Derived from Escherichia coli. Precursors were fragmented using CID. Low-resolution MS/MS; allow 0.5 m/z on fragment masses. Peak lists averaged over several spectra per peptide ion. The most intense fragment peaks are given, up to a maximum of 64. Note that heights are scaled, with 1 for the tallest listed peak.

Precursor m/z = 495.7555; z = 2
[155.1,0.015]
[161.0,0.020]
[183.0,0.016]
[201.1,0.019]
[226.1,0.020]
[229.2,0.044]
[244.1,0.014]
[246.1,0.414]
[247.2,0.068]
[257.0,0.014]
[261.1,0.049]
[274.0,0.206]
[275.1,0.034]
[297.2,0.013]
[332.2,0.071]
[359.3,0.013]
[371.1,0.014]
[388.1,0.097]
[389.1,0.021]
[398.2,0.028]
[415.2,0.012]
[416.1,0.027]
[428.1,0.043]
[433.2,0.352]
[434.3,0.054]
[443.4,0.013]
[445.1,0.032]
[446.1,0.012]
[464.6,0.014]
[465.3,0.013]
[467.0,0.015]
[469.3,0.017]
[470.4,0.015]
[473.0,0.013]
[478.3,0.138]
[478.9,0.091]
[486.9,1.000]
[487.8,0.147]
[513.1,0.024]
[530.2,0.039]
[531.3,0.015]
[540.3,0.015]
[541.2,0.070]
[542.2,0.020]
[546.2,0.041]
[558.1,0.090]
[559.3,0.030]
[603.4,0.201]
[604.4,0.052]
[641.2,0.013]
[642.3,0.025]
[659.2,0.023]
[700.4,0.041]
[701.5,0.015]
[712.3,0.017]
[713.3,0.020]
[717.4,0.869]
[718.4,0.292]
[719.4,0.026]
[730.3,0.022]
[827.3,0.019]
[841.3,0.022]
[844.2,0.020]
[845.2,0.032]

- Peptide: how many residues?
  9 residues long.

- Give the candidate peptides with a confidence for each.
  C(+57.02)INGITANK - 0.99

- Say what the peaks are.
  - 261.1: y2
- 332.2: y3
- 433.2: y4
- 546.2: y5
- 603.4: y6
- 717.4: y7
- 274.0: b2
- 388.1: b3
- 445.1: b4
- 558.1: b5
- 659.2: b6
- 730.3: b7
- 844.2: b8
- 700.4: y7-NH3
- 428.1: b4-NH3
- 541.2: b5-NH3
- 642.3: b6-NH3
- 713.3: b7-NH3
- 246.1: a2
- 530.2: a5
- 486.9: precursor-H2O(2+)
- 389.1: b3 isotope
- 434.3: y4 isotope
- 446.1: b4 isotope
- 542.2: b5-NH3 isotope
- 604.4: y6 isotope
- 701.5: y7-NH3 isotope
- 718.4: y7 isotope